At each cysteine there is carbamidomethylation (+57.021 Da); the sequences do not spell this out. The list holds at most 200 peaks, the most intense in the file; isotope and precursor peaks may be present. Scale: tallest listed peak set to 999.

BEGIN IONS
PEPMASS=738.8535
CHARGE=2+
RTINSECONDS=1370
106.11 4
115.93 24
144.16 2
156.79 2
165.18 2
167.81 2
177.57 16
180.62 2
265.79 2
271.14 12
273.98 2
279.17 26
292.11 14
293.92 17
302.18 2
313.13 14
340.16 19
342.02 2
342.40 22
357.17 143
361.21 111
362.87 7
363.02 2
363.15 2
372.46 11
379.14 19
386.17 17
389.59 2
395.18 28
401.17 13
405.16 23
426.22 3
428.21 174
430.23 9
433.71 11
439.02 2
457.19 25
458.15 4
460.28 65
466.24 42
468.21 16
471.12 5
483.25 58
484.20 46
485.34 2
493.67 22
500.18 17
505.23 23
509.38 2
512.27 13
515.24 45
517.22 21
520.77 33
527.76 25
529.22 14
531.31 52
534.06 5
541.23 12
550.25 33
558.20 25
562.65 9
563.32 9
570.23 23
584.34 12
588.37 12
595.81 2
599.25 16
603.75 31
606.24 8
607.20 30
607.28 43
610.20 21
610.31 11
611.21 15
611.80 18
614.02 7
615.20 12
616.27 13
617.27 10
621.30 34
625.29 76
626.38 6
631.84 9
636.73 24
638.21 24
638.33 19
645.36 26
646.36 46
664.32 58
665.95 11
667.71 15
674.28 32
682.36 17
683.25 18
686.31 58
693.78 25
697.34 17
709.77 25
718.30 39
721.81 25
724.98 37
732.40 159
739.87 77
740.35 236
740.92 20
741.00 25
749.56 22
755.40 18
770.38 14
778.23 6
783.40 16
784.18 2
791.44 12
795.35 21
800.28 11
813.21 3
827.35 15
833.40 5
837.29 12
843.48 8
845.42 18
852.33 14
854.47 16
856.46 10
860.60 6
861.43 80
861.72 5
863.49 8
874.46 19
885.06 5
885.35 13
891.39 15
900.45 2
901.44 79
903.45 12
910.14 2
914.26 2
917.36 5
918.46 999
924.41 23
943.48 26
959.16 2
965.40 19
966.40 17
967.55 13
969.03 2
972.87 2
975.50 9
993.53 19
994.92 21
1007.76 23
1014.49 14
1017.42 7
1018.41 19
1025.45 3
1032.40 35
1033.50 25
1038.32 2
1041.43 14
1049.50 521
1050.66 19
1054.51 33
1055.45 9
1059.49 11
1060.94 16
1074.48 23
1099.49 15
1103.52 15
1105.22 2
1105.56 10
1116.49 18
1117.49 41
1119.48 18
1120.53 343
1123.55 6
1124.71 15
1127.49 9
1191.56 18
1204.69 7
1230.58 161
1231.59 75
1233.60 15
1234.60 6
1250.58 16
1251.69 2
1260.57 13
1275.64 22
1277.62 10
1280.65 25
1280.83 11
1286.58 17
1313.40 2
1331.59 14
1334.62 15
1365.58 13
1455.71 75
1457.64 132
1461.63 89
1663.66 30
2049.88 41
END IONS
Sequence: DLQAMGESNAVVSR
Chance of being right: 99%
Mods: none
Calculated mass: 1475.7038 Da
Precursor error: -7.7 ppm
Protein: Methyltransferase type 11 domain-containing protein (PDIGIT_LOCUS6180, A0A9W4UCG1)
Location: 267-280
Protein's organism: Periconia digitata
Peaks accounted for:
918.46	y9
1049.50	y10
1120.53	y11
428.21	b4
1230.58	y12-H2O
732.40	y7
357.17	b3
361.21	y3
861.43	y8
901.44	y9-NH3
1231.59	y12-H2O isotope
460.28	y4
531.31	y5
645.36	y6
1116.49	b11
599.25	b6-NH3
1103.52	y11-NH3
616.27	b6
541.23	b5-H2O
617.27	b6 isotope
1017.42	b10
900.45	y9-H2O

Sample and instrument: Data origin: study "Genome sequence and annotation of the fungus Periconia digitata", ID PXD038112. The sample under study is from Periconia digitata. For digestion, trypsin was used. Recorded on timsTOF Pro.